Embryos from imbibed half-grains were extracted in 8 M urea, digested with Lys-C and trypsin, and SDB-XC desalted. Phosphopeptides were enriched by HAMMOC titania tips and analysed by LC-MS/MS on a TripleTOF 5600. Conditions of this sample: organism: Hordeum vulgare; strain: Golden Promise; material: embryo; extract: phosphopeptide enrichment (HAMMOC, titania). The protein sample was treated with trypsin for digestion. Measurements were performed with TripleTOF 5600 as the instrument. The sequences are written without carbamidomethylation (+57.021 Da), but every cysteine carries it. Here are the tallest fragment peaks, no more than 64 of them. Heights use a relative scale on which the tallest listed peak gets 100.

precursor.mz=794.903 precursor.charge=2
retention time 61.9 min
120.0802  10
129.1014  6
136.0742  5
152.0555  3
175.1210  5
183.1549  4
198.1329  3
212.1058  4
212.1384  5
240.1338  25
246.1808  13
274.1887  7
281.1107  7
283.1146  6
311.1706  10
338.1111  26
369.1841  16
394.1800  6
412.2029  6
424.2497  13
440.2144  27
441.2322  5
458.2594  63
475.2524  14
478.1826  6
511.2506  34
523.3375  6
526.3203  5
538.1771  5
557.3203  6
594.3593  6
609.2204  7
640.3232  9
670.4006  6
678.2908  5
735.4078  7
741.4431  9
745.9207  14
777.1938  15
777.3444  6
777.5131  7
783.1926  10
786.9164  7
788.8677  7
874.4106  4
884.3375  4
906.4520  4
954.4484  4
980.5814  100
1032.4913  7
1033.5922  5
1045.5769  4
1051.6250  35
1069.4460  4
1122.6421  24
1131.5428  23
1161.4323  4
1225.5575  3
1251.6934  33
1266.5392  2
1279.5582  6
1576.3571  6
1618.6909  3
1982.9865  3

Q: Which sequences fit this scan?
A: S(+79.97)AVEAAPAAALVPDVK, probability 99%

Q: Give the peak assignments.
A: [(129.10, "y1-H2O"), (240.13, "b3-H3PO4"), (246.18, "y2"), (311.17, "internal-AAPA"), (338.11, "b3"), (369.18, "b4-H3PO4"), (440.21, "b5-H3PO4"), (441.23, "y4-NH3"), (458.26, "y4"), (511.25, "b6-H3PO4"), (526.32, "y11²⁺"), (557.32, "y5"), (609.22, "b6"), (670.40, "y6"), (741.44, "y7"), (745.92, "precursor-H3PO4²⁺"), (980.58, "y10"), (1032.49, "b11"), (1033.59, "y11-H2O"), (1051.63, "y11"), (1122.64, "y12"), (1131.54, "b12"), (1251.69, "y13")]

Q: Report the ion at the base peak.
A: The m/z 980.5814 peak is y10, meaning the last 10 residues (PAAALVPDVK), charge 1+.

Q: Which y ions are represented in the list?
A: y2, y4, y5, y6, y7, y10, y11, y12 and y13.